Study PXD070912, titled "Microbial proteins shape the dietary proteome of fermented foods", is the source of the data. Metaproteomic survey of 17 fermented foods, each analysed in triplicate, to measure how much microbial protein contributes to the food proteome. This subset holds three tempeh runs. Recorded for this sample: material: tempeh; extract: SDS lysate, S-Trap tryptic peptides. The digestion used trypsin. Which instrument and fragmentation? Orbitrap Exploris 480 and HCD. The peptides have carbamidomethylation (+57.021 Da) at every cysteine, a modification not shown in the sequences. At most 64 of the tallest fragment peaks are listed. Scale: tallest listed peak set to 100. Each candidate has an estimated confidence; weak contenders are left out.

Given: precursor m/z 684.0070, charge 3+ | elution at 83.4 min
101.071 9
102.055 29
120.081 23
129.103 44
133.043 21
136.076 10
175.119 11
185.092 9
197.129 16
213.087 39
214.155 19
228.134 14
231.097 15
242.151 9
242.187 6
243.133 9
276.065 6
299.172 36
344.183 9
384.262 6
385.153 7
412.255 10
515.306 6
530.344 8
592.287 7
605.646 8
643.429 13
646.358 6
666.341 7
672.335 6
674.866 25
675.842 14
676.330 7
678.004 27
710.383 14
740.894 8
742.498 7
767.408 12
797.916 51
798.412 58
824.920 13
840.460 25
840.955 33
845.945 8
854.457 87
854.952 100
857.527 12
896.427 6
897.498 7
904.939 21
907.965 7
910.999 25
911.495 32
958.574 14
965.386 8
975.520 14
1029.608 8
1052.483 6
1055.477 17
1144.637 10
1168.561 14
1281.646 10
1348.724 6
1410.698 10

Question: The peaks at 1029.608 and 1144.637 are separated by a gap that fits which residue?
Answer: Observed difference: 115.029. Matching residue: aspartate (D). Residue mass: 115.027.

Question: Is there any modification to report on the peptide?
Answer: None.

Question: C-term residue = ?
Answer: Arginine (R)

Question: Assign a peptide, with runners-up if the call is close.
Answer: QLCDNAGFDATDVLNKLR
Reliability: 99%

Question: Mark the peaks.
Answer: a1 = 101.071 | immonium F = 120.081 | immonium C(cam) = 133.043 | y1 = 175.119 | a2 = 214.155 | b2 = 242.151 | b3-NH3 = 385.153 | y9(2+) = 515.306 | y4 = 530.344 | y5 = 643.429 | y11(2+) = 646.358 | y12(2+) = 674.866 | parent-H2O(3+) = 678.004 | y13(2+) = 710.383 | y6 = 742.498 | y14(2+) = 767.408 | y15(2+) = 824.920 | y7 = 857.527 | y16-NH3(2+) = 896.427 | y16(2+) = 904.939 | y8 = 958.574 | y9 = 1029.608 | y10 = 1144.637 | y12 = 1348.724

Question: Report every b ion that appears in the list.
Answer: b2.

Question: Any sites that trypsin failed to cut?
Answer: The sequence shows 1: after K16.